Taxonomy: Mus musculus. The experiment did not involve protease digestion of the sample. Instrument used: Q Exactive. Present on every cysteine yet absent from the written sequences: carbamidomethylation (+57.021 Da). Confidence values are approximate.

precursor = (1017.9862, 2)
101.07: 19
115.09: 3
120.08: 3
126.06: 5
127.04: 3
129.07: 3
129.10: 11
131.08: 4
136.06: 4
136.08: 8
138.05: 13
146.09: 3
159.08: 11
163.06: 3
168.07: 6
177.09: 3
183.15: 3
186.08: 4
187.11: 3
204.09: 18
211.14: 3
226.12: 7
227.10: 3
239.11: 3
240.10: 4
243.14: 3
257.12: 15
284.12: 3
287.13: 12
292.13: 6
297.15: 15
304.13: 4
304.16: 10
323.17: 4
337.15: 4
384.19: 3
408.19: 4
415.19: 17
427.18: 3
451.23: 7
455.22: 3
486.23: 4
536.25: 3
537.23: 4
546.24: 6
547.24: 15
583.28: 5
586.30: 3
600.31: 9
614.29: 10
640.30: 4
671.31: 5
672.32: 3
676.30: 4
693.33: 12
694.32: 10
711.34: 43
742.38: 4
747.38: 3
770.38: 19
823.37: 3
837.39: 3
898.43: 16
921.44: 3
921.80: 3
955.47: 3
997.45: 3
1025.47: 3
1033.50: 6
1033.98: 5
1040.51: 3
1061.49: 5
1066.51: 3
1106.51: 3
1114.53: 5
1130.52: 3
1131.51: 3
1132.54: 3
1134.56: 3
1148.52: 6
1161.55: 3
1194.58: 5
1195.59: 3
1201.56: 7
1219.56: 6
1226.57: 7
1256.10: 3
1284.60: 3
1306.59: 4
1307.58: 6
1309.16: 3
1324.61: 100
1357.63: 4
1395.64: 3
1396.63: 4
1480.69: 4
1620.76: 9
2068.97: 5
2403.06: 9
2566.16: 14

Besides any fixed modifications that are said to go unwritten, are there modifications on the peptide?
None.

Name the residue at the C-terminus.
Serine, symbol S.

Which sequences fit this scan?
{"SAQQPQAPPQQYGVQYSAS": "probable, 90%"}

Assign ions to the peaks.
y(2) 177.09 | y(4) 427.18 | y(10) 1130.52 | y(13) 1395.64 | y(15) 1620.76 | b(2) 159.08 | b(3) 287.13 | b(4) 415.19 | b(6) 640.30 | b(7) 711.34 | b(10) 1033.50 | b(11) 1161.55 | b(12) 1324.61 | b(14) 1480.69 | y(5)-H2O 537.23 | b(7)-H2O 693.33 | b(7)-NH3 694.32 | b(12)-H2O 1306.59 | b(12)-NH3 1307.58 | a(2) 131.08 | int PQA 297.15 | int PPQ 323.17 | int PPQQY 614.29 | int PPQQYG 671.31 | imm. Q 101.07 | imm. Y 136.08

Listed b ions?
b2, b3, b4, b6, b7, b10, b11, b12 and b14.